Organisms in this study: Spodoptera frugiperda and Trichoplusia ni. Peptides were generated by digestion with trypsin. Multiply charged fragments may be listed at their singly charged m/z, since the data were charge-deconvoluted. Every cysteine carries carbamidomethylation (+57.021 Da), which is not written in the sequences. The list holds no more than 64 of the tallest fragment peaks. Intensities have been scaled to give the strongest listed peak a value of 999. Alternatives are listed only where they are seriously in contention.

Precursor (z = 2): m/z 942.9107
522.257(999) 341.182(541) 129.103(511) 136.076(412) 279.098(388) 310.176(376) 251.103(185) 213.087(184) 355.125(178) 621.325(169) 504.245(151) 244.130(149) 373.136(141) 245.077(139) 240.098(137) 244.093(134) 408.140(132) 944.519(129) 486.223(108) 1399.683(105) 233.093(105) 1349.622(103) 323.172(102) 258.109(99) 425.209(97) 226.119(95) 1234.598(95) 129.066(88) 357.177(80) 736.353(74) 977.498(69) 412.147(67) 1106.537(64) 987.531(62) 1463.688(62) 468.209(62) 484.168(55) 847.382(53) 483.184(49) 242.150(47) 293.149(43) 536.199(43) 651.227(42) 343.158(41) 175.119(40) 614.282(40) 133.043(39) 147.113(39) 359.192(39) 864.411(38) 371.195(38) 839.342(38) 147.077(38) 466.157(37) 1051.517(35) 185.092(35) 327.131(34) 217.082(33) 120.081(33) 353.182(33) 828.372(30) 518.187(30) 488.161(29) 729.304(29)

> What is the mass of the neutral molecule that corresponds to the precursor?
The expression (m/z − 1.00728) × 2 evaluates to 1883.807 Da.

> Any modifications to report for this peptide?
Negative.

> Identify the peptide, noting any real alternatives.
YDEQDGAELQDVPDKY
Conf.: almost certain, 99%

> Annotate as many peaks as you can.
129.07 → internal GA
136.08 → imm. Y
185.09 → internal PD-CO
213.09 → internal PD
217.08 → internal DE-CO
240.10 → internal EQ-H2O
242.15 → internal LQ
244.09 → internal QD
244.13 → internal DK
245.08 → internal DE
251.10 → a2
258.11 → internal EQ
279.10 → b2
293.15 → y2-NH3
310.18 → y2
341.18 → internal PDK
353.18 → internal ELQ-H2O
355.13 → internal DEQ-H2O
357.18 → internal LQD
371.20 → internal ELQ
373.14 → internal DEQ
408.14 → b3
486.22 → internal ELQD
488.16 → internal DEQD
504.25 → y4-H2O
518.19 → b4-H2O
522.26 → y4
536.20 → b4
621.33 → y5
651.23 → b5
736.35 → y6
847.38 → y7-NH3
864.41 → y7
977.50 → y8
1106.54 → y9
1234.60 → y11
1349.62 → y12

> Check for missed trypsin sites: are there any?
1, namely after K15.

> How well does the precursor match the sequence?
theoretical_mz=942.9103; error=+0.4 ppm.

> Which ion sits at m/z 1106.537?
Assignment for m/z 1106.537: y9, i.e. the last 9 residues (ELQDVPDKY), charge 1+.

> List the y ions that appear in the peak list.
y2, y4, y5, y6, y7, y8, y9, y11 and y12.